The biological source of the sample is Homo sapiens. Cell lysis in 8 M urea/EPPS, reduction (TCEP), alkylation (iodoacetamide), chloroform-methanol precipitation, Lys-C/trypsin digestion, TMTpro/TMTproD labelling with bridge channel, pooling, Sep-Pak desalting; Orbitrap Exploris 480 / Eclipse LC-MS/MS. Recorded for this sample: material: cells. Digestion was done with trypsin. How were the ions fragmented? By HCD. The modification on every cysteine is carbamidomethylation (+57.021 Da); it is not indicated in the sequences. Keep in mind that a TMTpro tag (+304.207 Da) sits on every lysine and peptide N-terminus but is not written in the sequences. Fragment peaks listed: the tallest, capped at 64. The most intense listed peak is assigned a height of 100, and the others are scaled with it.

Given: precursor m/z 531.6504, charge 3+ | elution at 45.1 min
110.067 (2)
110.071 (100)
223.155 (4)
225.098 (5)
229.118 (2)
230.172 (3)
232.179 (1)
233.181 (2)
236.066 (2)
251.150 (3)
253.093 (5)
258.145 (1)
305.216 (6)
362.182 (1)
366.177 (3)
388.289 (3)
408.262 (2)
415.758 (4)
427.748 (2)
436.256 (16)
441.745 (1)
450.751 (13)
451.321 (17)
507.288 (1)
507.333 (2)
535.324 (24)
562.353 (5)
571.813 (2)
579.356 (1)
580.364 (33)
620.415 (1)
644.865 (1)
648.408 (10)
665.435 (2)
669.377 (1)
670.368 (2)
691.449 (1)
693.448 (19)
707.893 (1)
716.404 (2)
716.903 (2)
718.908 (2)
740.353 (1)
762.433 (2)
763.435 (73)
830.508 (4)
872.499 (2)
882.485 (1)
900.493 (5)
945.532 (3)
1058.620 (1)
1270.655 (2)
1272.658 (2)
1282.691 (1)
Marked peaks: 451.321 y1, 580.364 y2, 693.448 y3, 830.508 y4, 415.758 y4^2, 945.532 y5, 1058.620 y6, 436.256 b1, 535.324 b2, 648.408 b3, 763.435 b4, 900.493 b5, 450.751 b5^2, 507.288 b6^2, 571.813 b7^2, 562.353 y2-H2O, 882.485 b5-H2O, 441.745 b5-H2O^2, 408.262 a1, 507.333 a2, 620.415 a3, 872.499 a5, 223.155 int HL-CO, 225.098 int N(deam)H-CO, 229.118 int IN(deam), 251.150 int HL, 253.093 int N(deam)H, 366.177 int IN(deam)H, 110.071 H immonium, 305.216 tag ion
Match: MVIN(deam)HLEK (prob. 99%)
Mods: deamidation on N4; Explained intensity: 90%; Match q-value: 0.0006; Source protein: T-complex protein 1 subunit theta (CCT8, P50990); Residues: 55-62; Taxon: Homo sapiens; Observed mass: 1591.929 Da